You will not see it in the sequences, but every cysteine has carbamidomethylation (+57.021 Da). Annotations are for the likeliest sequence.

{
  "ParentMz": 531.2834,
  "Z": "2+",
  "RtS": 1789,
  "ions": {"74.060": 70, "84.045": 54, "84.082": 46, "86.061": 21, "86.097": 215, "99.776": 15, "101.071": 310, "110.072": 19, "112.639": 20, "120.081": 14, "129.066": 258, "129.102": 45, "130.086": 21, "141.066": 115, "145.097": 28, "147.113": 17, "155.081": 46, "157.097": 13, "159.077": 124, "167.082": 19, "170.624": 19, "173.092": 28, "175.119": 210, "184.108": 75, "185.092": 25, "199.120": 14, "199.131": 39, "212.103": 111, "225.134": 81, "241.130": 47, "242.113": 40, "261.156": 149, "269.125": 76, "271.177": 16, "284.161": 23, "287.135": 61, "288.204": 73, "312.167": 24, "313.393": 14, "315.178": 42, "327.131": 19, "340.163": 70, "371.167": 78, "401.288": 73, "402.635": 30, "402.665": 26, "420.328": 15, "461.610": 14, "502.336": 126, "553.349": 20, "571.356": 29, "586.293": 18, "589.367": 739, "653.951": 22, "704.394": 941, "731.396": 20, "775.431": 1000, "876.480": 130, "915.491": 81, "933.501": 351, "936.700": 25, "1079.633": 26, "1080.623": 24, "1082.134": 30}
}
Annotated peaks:
ion	m/z
y1 +R	175.119
y2 +I	288.204
y3 +L	401.288
y4 +T	502.336
y5 +S	589.367
y6 +D	704.394
y7 +A	775.431
y8 +T	876.480
y9 +G	933.501
b2 +GA	129.066
b4 +GT	287.135
y2-NH3	271.177
y5-H2O	571.356
y9-H2O	915.491
b4-H2O	269.125
b5-H2O	340.163
a2	101.071
GT-H2O internal	141.066
TA-CO internal	145.097
TA-H2O internal	155.081
GT internal	159.077
TA internal	173.092
Imm-T	74.060
Imm-L/I	86.097
Suggested sequence: GAGTADSTLIR
Posterior probability: 0.99
Mods: none
Elemental formula: C43H76N14O17
Calculated monoisotopic mass: 1060.5513 Da
Mass error: +0.9 ppm
Bonds covered: 9 of 10
Protein match: Annexin (G4VI63)
Order not fixed by the main ion series: G1-A2

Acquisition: Organism of origin: Schistosoma mansoni. Adult worms perfused from mice at 45 days, fixed in RNAlater, microdissected; sonicated, RapiGest denaturation, reduction/alkylation, trypsin digestion; nano-LC-MS/MS DDA on Q Exactive HF, Orbitrap Fusion (CID/HCD) or Q Exactive (geLC). Recorded for this sample: material: esophageal fragment; time: adult, 45 days after mouse infection. The proteins were cleaved with trypsin.